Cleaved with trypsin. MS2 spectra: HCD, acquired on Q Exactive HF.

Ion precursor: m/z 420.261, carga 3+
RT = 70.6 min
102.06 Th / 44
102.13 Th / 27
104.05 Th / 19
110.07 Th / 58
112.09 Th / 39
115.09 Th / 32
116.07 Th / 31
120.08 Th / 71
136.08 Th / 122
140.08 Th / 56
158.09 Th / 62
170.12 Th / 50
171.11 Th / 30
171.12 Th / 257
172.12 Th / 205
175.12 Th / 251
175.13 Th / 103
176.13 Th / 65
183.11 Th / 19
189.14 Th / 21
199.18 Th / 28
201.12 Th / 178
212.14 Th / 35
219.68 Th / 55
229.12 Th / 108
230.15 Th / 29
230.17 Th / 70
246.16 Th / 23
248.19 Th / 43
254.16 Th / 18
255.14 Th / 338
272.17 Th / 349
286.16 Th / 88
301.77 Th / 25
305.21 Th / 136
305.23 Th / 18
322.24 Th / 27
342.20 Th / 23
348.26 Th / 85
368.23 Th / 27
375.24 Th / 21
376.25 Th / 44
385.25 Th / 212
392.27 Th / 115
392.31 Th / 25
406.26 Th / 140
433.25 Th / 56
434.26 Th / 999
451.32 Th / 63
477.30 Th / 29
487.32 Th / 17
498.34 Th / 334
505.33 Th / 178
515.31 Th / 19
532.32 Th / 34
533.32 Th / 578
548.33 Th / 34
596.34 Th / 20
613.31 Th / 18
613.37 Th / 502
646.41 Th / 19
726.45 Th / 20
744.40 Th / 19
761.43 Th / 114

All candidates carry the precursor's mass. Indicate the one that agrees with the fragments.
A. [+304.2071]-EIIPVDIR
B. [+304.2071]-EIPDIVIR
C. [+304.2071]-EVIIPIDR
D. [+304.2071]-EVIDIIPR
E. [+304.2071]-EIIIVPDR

Answer: D
Totals of matched b and y ions: 2 for A, 2 for B, 6 for C, 10 for D and 2 for E.

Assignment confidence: confident, 99%
Peaks accounted for: 102.06 imm(E) | 112.09 imm(R-NH3) | 158.09 y1-NH3+ | 175.12 y1+ | 201.12 int ID-CO | 229.12 int ID | 254.16 y2-H2O+ | 255.14 y2-NH3+ | 272.17 y2+ | 305.21 intact tag | 342.20 int IDI | 368.23 y3-NH3+ | 385.25 y3+ | 406.26 a1+ | 434.26 b1+ | 498.34 y4+ | 505.33 a2+ | 515.31 b2-H2O+ | 533.32 b2+ | 596.34 y5-NH3+ | 613.37 y5+ | 646.41 b3+ | 726.45 y6+ | 761.43 b4+